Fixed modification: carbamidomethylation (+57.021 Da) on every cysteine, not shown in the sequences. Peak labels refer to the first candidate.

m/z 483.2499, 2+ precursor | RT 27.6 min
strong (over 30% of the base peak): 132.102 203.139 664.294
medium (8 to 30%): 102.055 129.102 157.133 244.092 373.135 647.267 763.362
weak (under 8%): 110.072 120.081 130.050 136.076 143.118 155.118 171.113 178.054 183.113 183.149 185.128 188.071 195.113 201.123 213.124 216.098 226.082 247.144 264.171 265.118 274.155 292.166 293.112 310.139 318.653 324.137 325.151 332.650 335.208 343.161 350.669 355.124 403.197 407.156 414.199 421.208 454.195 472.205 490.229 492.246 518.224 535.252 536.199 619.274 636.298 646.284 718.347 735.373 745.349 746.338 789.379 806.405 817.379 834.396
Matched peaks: y1 (132.102), y2 (203.139), b2 (292.166), b3 (421.208), b4 (535.252), b5 (664.294), b5^2 (332.650), b6 (763.362), b7 (834.396), y2-H2O (185.128), b2-H2O (274.155), b3-H2O (403.197), b4-NH3 (518.224), b5-H2O (646.284), b5-NH3 (647.267), b5-NH3^2 (324.137), b6-H2O (745.349), b6-NH3 (746.338), b7-NH3 (817.379), a2 (264.171), a5 (636.298), a7 (806.405), internal-VA-CO (143.118), internal-VA (171.113), internal-EN-CO (216.098), internal-EN-H2O (226.082), internal-EN (244.092), internal-YE-CO (265.118), internal-YE (293.112), internal-NEV-H2O (325.151), internal-NEV (343.161), internal-ENE-H2O (355.124), internal-ENE (373.135), internal-YEN (407.156), internal-NEVA (414.199), internal-ENEV (472.205), internal-YENE (536.199), immonium E (102.055), immonium Y (136.076)
Possible sequences:
1) KYENEVAL	near certain
Mods: none
Elemental formula: C43H68N10O15
Bond coverage: 6 of 7
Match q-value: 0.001
Protein's organism: Homo sapiens
Precursor neutral mass: 964.485 Da

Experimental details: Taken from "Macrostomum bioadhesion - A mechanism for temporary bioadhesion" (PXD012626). The sample was taken from Macrostomum lignano. The sample: strain: DV1; material: adhesive footprints. Proteolysis was carried out with chymotrypsin. For these measurements the instrument was Q Exactive and fragmentation was done by HCD.